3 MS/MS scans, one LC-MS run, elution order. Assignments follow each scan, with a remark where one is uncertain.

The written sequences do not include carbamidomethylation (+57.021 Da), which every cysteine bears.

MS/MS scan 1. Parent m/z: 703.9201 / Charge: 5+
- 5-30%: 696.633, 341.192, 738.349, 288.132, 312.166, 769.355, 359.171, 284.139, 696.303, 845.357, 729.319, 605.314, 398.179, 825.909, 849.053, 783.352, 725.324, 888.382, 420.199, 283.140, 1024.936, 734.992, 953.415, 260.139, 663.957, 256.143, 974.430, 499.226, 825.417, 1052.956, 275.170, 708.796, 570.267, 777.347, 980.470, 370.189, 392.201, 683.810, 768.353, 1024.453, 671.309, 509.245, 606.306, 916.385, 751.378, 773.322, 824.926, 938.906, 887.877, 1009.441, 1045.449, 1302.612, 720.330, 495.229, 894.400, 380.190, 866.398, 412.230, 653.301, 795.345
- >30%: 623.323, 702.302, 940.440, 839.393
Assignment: AGTWTATPWSGAGLAVHTGEDPFNITTDPNAHGK + a calcium ion in place of two protons (+37.947 Da) (site open) 0.20; else AGTWTATPWSGAGIAVHTGEDPFNITTDPNAHGK and a calcium ion in place of two protons (+37.947 Da), position not fixed by the fragments 0.20
Leucine and isoleucine cannot be told apart here.
Fragment assignments for the first candidate: 256.143 -> int PW-CO, 260.139 -> int TW-CO, 283.140 -> int PNA, 284.139 -> int PW, 288.132 -> int TW, 312.166 -> y6^2, 341.192 -> y3, 359.171 -> int WTA, 398.179 -> b4-H2O, 412.230 -> y4, 420.199 -> y8^2, 499.226 -> b5-H2O, 509.245 -> y5-NH3, 570.267 -> b6-H2O, 606.306 -> y6-NH3, 623.323 -> y6, 671.309 -> b7-H2O, 696.633 -> y19^3, 720.330 -> y20^3, 738.349 -> y7, 768.353 -> b8-H2O, 839.393 -> y8, 940.440 -> y9, 1052.956 -> b21^2

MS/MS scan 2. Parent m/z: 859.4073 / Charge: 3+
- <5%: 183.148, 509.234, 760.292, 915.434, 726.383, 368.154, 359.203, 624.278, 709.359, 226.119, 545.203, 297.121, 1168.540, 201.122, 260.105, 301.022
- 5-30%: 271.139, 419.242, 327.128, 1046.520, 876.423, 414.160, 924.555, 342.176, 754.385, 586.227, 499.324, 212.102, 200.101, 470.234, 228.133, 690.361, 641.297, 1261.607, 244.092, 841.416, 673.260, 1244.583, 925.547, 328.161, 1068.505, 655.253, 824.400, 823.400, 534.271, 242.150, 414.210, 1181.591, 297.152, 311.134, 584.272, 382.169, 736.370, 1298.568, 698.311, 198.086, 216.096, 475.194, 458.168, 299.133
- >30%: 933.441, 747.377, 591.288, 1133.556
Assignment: AAQAQGGGISPNDM[Oxidation]QSLGEGVGDMLR via the M+1 peak 0.85
Backbone bonds with an ion: 17 of 25; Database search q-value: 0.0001; Protein: Sec-independent protein translocase protein TatA (tatA, A0A0K2G6Z2)
Fragment assignments: 198.086 -> int QS-H2O, 200.101 -> int AQ, 201.122 -> int IS, 212.102 -> int PN, 216.096 -> int QS, 228.133 -> int GGI, 244.092 -> int GEG, 271.139 -> b3, 299.133 -> int SPN, 327.128 -> int PND, 328.161 -> int QAQ, 342.176 -> b4, 414.160 -> int SPND, 419.242 -> y3, 470.234 -> b5, 534.271 -> y4, 584.272 -> b7, 591.288 -> y5, 624.278 -> b8-NH3, 641.297 -> b8, 690.361 -> y6, 726.383 -> a9, 736.370 -> b9-H2O, 747.377 -> y7, 754.385 -> b9, 823.400 -> b10-H2O, 824.400 -> b10-H2O M+1, 841.416 -> b10, 876.423 -> y8, 915.434 -> y9-H2O, 933.441 -> y9, 1046.520 -> y10, 1133.556 -> y11, 1244.583 -> y12-NH3, 1261.607 -> y12

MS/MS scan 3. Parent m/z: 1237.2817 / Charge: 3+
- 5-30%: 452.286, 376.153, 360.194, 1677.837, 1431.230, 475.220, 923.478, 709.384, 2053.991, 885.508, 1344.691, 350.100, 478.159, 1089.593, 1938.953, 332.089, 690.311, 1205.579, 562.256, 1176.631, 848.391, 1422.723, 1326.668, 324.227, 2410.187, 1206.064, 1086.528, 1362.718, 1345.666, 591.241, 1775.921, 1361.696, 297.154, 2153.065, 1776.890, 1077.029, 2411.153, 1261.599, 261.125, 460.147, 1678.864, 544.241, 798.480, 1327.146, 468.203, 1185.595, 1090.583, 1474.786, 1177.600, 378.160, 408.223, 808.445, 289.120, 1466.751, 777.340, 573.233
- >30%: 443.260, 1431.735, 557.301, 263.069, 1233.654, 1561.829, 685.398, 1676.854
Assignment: VIM[Oxidation]DSQSAPLLQGAEVDYVDSLQGSGFSIKNPQAK via the M+1 peak 0.99
Backbone bonds with an ion: 23 of 34; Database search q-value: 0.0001; Protein: Iron-sulfur cluster insertion protein ErpA 2 (erpA, A0A0K2GHP6)
Fragment assignments: 261.125 -> int IM[Oxidation], 263.069 -> int M[Oxidation]D, 297.154 -> int PQA, 324.227 -> int PLL, 332.089 -> int M[Oxidation]DS-H2O, 350.100 -> int M[Oxidation]DS, 360.194 -> b3, 376.153 -> int IM[Oxidation]D, 443.260 -> y4, 452.286 -> int PLLQ, 475.220 -> b4, 478.159 -> int M[Oxidation]DSQ, 544.241 -> b5-H2O, 557.301 -> y5, 562.256 -> b5, 685.398 -> y6, 690.311 -> b6, 777.340 -> b7, 798.480 -> y7, 848.391 -> b8, 885.508 -> y8, 1077.029 -> y20^2, 1089.593 -> y10, 1176.631 -> y11, 1205.579 -> y23^2, 1233.654 -> y12, 1344.691 -> y13-NH3, 1361.696 -> y13, 1422.723 -> y27-NH3^2, 1431.230 -> y27^2, 1431.735 -> y27^2 M+1, 1466.751 -> y28^2, 1474.786 -> y14, 1561.829 -> y15, 1676.854 -> y16, 1775.921 -> y17, 1938.953 -> y18, 2053.991 -> y19, 2153.065 -> y20, 2410.187 -> y23

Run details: The sample under study is from Nitrospira moscoviensis. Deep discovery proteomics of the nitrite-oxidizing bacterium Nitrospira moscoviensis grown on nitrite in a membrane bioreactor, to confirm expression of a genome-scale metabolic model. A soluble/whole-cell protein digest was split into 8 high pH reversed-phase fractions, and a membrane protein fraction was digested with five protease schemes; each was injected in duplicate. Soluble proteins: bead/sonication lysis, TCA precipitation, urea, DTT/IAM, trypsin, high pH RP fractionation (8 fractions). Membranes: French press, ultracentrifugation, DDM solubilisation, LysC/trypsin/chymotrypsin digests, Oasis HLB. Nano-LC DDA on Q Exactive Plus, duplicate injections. Sample conditions: run type: fraction series; strain: M-1; genome: NZ_CP011801.1; material: cells; medium: NOB mineral salts medium with nitrite; setting: membrane bioreactor, steady state; extract: soluble protein fraction, high pH reversed-phase fractionated; fraction: high pH fraction 6. Protein cleavage by trypsin.